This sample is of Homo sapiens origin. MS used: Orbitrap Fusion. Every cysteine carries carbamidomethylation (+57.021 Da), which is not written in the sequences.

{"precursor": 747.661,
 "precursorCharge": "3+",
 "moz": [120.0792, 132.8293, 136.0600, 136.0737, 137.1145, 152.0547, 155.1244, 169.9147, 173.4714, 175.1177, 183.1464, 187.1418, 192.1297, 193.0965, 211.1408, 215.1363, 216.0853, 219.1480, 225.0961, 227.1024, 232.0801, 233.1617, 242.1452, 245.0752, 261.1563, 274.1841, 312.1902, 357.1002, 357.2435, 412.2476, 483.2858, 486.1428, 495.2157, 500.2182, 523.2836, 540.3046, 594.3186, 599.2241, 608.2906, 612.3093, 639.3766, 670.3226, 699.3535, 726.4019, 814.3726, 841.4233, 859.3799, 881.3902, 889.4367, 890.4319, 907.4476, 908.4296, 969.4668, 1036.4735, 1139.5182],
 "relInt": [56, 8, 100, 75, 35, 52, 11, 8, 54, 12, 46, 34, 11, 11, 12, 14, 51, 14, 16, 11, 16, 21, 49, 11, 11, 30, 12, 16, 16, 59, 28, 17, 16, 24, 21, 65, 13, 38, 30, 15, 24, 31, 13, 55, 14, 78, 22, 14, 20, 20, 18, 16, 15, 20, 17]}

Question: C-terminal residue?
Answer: It is arginine (R).

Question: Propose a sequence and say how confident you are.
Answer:
* GS[Phospho]DDELFLGGSNQDSVQGLGR[Label:13C(6)15N(4)] (confidence 0.95)

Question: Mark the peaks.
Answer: 120.0792 -> imm F, 242.1452 -> y2, 357.1002 -> b4-H3PO4, 412.2476 -> y4, 486.1428 -> b5-H3PO4, 523.2836 -> y5-NH3, 540.3046 -> y5, 599.2241 -> b6-H3PO4, 639.3766 -> y6, 699.3535 -> y14++, 726.4019 -> y7, 841.4233 -> y8, 859.3799 -> b8-H3PO4, 969.4668 -> y9

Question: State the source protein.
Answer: Hypermethylated in cancer 2 protein (HIC2, Q96JB3), residues 196 to 216.